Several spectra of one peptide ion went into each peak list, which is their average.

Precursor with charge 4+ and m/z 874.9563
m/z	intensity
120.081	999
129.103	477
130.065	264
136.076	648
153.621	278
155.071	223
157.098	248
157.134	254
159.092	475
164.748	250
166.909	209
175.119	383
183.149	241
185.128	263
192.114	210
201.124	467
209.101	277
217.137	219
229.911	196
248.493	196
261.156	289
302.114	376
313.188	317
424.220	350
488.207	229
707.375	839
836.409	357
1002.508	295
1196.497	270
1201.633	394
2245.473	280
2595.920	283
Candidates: {"LAQLVAMLAQFEQHIEDDSPLVEVLPSVYNK": "60%"}
Peak identities: 120.081 imm(F); 707.375 y6; 136.076 imm(Y); 129.103 y1-H2O; 424.220 y3; 313.188 b3; 261.156 y2; 185.128 b2; 157.134 a2

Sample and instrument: The sample is from Escherichia coli. Fragmentation used: HCD.